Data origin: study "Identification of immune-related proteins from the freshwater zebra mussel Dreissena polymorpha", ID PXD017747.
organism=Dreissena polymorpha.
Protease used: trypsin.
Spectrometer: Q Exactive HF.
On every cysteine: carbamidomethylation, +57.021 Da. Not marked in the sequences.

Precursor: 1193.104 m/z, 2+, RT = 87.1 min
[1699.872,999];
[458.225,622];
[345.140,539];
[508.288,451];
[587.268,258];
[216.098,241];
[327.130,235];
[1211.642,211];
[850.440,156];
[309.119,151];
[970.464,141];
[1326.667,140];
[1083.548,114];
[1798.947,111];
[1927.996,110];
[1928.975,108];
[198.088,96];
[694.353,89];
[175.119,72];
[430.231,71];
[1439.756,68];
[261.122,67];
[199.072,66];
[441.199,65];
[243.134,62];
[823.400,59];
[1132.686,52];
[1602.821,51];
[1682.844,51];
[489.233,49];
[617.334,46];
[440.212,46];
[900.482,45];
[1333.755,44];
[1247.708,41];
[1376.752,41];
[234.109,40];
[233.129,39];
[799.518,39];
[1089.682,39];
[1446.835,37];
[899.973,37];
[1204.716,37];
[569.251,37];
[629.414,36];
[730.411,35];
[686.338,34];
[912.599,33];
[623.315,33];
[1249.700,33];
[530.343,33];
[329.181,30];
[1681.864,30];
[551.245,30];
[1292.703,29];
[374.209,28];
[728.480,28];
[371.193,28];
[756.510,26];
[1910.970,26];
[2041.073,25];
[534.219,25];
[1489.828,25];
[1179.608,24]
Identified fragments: 175.119 [y1 +R] | 508.288 [y4 +GYL] | 623.315 [y5 +D] | 694.353 [y6 +A] | 823.400 [y7 +E] | 970.464 [y8 +F] | 1083.548 [y9 +L] | 1211.642 [y10 +K] | 1326.667 [y11 +D] | 1439.756 [y12 +I] | 1602.821 [y13 +Y] | 1699.872 [y14 +P] | 850.440 [y14^2+] | 1798.947 [y15 +V] | 899.973 [y15^2+] | 1927.996 [y16 +E] | 2041.073 [y17 +I] | 345.140 [b3 +[+42.0106]-SSQ] | 458.225 [b4 +I] | 587.268 [b5 +E] | 686.338 [b6 +V] | 1681.864 [y14-H2O] | 1682.844 [y14-NH3] | 1910.970 [y16-NH3] | 199.072 [b2-H2O] | 327.130 [b3-H2O] | 440.212 [b4-H2O] | 441.199 [b4-NH3] | 430.231 [a4] | 198.088 [int SQ-H2O] | 216.098 [int SQ] | 233.129 [int PY-CO] | 243.134 [int IE] | 261.122 [int PY] | 329.181 [int SQI] | 371.193 [int QIE] | 374.209 [int PYI] | 489.233 [int EVPY] | 617.334 [int PYIDK] | 730.411 [int PYIDKL] | 900.482 [y15^2+ M+1]
Peptide matches: {"[+42.0106]-SSQIEVPYIDKLFEADGYLR": "secure"}
Elemental formula: C109H165N25O35
Calculated monoisotopic mass: 2384.1900 Da
Share of listed intensity explained: 85%
Backbone bonds with an ion: 15 of 19